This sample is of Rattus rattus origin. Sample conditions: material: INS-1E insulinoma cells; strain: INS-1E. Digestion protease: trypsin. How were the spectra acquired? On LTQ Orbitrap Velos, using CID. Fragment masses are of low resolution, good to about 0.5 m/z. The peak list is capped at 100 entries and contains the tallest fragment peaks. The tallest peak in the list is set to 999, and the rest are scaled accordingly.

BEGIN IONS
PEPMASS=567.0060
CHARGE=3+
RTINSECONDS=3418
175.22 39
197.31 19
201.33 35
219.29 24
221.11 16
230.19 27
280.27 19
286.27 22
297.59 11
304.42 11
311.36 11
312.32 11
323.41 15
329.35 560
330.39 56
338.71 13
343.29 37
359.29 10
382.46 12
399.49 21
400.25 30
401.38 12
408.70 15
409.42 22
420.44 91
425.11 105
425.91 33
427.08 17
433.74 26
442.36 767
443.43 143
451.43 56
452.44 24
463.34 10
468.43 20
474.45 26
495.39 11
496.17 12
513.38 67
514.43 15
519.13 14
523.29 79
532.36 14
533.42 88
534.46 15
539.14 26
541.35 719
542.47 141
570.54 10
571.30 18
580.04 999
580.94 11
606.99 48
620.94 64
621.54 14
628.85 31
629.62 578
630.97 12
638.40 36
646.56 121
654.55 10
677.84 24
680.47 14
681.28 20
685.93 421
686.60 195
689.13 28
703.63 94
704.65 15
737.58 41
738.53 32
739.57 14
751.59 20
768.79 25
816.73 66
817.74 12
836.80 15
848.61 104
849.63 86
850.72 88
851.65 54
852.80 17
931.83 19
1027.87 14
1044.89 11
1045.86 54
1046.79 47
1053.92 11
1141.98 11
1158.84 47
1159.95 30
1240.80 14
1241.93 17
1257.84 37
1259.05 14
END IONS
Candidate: (itraq8)-DLIGIDNLVIPGR 0.99
PTMs: an iTRAQ 8-plex tag on the N-terminus; Intensity explained: 68%; Cleavages seen: 11 of 12; Protein match: FERM, ARHGEF and pleckstrin domain-containing protein 1 (Farp1, F1LYQ8); Position in protein: 750-762; Residues the ladder does not order: P11-G12
Labelled peaks:
m/z 175.22: y1 +R
m/z 329.35: y3 +PG
m/z 541.35: y5 +VI
m/z 768.79: y7 +NL
m/z 420.44: b1 +(itraq8)-D
m/z 533.42: b2 +L
m/z 646.56: b3 +I
m/z 703.63: b4 +G
m/z 816.73: b5 +I
m/z 1045.86: b7 +DN
m/z 1158.84: b8 +L
m/z 580.04: b8++
m/z 1257.84: b9 +V
m/z 629.62: b9++
m/z 685.93: b10++ +I
m/z 442.36: y4 or y8++
m/z 534.46: b2 isotope
m/z 542.47: y5 isotope
m/z 704.65: b4 isotope
m/z 817.74: b5 isotope
m/z 1159.95: b8 isotope